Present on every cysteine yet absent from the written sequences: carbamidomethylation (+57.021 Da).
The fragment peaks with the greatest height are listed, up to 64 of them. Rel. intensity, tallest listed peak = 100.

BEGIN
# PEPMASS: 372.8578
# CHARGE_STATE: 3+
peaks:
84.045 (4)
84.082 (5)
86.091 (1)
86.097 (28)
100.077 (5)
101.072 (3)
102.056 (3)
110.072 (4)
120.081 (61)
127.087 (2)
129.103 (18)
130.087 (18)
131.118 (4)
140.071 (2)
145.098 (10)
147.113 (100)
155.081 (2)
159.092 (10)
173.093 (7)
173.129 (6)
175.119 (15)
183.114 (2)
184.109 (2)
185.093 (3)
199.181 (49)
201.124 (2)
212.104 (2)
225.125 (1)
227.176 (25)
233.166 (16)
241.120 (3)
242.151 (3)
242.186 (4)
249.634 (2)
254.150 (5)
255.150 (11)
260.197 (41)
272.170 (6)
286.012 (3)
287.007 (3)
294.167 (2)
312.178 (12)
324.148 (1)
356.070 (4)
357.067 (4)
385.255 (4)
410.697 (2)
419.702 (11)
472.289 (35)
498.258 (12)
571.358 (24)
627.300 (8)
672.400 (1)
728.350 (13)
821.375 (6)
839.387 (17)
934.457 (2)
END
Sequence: FLQTEWHR
Confidence: very strong, 99%
Runners-up: none
PTMs: none; Molecular formula: C52H73N15O13; Calculated monoisotopic mass: 1115.5512 Da; Error: +0.3 ppm; Explained intensity: 34%; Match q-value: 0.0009; Precursor neutral mass: 1115.552 Da
Fragment matches: imm(F) (120.081) | imm(L/I) (86.097) | y6-NH3 (839.387) | a2 (233.166) | y1 (175.119) | y5 (728.350) | y3 (498.258) | y2 (312.178) | y6-H2O 2+ (419.702) | imm(W) (159.092) | y4 (627.300) | imm(E-H2O) (84.045) | imm(H) (110.072) | imm(Q) (101.072) | y3-NH3 2+ (241.120) | imm(E) (102.056) | y3 2+ (249.634) | y2-H2O (294.167)

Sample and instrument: The sample was prepared from Sordaria macrospora. Protein digestion was performed with trypsin. The instrument in this experiment was Q Exactive HF. Where isotope peaks gave a fragment's charge, it was converted to its singly charged m/z.